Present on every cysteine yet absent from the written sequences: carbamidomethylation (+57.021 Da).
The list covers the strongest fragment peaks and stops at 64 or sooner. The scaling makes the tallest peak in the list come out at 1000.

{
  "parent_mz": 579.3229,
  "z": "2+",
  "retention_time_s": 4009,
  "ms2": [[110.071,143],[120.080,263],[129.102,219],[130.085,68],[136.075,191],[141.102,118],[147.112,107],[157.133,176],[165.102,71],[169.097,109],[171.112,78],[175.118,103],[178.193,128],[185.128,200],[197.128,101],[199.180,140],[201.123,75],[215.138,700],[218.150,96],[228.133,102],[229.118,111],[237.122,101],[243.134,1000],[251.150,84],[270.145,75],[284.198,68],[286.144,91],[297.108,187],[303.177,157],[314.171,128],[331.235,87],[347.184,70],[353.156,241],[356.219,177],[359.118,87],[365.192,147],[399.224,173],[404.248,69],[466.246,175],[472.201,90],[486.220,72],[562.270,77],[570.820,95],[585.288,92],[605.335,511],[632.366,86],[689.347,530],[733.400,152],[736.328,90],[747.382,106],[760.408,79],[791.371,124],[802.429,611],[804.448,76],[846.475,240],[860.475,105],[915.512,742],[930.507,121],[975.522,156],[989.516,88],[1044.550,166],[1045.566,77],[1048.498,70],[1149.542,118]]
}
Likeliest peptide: LEIINEDIAK - confident
PTMs: none
Molecular formula: C51H88N12O18
Calculated mass: 1156.6340 Da
Matched intensity: 48%
Backbone bonds with an ion: 7 of 9
Source protein: Protein disulfide-isomerase A6 (PDIA6, Q15084)
Position in protein: 279-288
Neutral mass: 1156.631 Da
Cleavage: one end was not made by the enzyme
Stretches of unproven order: N5-D7
Fragment assignments: {"y1-H2O": 129.10, "y1-NH3": 130.09, "y1": 147.11, "internal-IA-CO": 157.13, "internal-IA": 185.13, "y2-NH3": 201.12, "a2": 215.14, "y2": 218.15, "internal-IN": 228.13, "internal-DI": 229.12, "b2": 243.13, "y3": 331.24, "b3": 356.22, "internal-NED": 359.12, "internal-INED": 472.20, "y6": 689.35, "y7": 802.43, "y8": 915.51, "y9": 1044.55}

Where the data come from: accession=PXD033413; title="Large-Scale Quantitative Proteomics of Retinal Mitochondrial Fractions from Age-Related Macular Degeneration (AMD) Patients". The sample material stems from Homo sapiens. Conditions of this sample: material: retinal pigment epithelium, organelle-enriched fraction; clinical group: early AMD (Minnesota Grading System stage 2). Digestion of the proteins employed trypsin. MS/MS acquired on Orbitrap Fusion Lumos.